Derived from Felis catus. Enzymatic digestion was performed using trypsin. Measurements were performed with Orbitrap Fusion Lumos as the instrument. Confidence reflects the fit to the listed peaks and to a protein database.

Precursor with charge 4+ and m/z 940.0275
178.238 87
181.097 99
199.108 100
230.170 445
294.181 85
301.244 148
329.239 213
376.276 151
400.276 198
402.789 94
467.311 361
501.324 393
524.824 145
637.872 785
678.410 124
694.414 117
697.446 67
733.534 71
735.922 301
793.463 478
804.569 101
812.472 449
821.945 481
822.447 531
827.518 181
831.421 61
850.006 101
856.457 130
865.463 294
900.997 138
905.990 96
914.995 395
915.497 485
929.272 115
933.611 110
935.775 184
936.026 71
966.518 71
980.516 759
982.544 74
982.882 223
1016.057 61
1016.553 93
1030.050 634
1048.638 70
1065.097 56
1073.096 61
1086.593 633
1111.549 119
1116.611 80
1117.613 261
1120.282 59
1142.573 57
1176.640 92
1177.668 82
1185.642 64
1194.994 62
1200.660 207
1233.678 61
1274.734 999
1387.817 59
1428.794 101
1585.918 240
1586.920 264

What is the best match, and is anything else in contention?
[TMT6plex]-VATPVDWK[TMT6plex]DGDSVMVLPTIPEDEAK[TMT6plex]K[TMT6plex] (0.99)

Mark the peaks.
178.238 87 n/a
181.097 99 int. TP-H2O
199.108 100 int. TP
230.170 445 intact tag
294.181 85 n/a
301.244 148 a1
329.239 213 b1
376.276 151 y1
400.276 198 b2
402.789 94 y3²⁺
467.311 361 y4²⁺
501.324 393 b3
524.824 145 y5²⁺
637.872 785 y7²⁺
678.410 124 b8²⁺
694.414 117 y8²⁺
697.446 67 b5
733.534 71 y2
735.922 301 b9²⁺
793.463 478 y10²⁺
804.569 101 y3
812.472 449 b6
821.945 481 b11²⁺
822.447 531 b11²⁺ iso1
827.518 181 n/a
831.421 61 n/a
850.006 101 y11²⁺
856.457 130 b12-H2O²⁺
865.463 294 b12²⁺
900.997 138 n/a
905.990 96 b13-H2O²⁺
914.995 395 b13²⁺
915.497 485 b13²⁺ iso1
929.272 115 n/a
933.611 110 y4
935.775 184 prec-NH3⁴⁺
936.026 71 prec-NH3⁴⁺ iso1
966.518 71 n/a
980.516 759 b14²⁺
982.544 74 y20³⁺
982.882 223 y20³⁺ iso1
1016.057 61 n/a
1016.553 93 n/a
1030.050 634 b15²⁺
1048.638 70 y5
1065.097 56 n/a
1073.096 61 n/a
1086.593 633 b16²⁺
1111.549 119 n/a
1116.611 80 n/a
1117.613 261 n/a
1120.282 59 n/a
1142.573 57 n/a
1176.640 92 b18-H2O²⁺
1177.668 82 n/a
1185.642 64 b18²⁺
1194.994 62 n/a
1200.660 207 n/a
1233.678 61 b19-NH3²⁺
1274.734 999 y7
1387.817 59 y8
1428.794 101 n/a
1585.918 240 y10
1586.920 264 y10 iso1

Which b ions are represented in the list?
b1, b2, b3, b5, b6, b8, b9, b11, b12, b13, b14, b15, b16 and b18.

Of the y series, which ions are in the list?
y1, y2, y3, y4, y5, y7, y8, y10, y11 and y20.